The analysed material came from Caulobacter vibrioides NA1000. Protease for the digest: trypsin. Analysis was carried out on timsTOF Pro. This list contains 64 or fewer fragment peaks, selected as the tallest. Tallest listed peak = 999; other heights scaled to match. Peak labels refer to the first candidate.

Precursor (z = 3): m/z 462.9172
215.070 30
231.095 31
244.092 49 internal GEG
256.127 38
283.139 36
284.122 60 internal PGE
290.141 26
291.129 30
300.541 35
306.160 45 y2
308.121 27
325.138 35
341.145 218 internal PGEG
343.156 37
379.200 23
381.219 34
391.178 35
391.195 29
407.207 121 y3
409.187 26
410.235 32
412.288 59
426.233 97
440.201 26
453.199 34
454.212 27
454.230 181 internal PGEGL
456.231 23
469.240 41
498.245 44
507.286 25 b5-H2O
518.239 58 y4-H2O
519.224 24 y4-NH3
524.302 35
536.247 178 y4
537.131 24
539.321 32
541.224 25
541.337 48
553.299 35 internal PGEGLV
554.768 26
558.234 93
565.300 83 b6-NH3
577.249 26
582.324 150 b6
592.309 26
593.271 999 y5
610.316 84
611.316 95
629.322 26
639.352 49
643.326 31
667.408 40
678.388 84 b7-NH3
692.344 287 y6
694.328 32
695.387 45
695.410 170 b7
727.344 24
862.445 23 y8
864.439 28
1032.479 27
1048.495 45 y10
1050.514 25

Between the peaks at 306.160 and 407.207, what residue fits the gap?
Measured gap 101.047 versus residue mass 101.048: a match to threonine (T).

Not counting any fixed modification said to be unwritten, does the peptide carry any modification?
No, none.

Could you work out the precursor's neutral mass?
The expression (m/z − 1.00728) × 3 evaluates to 1385.730 Da.

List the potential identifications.
LKPGEGLVGETMR (very high, 99%)

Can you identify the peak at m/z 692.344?
That's y6 at m/z 692.344, in other words the last 6 residues (VGETMR), charge 1+.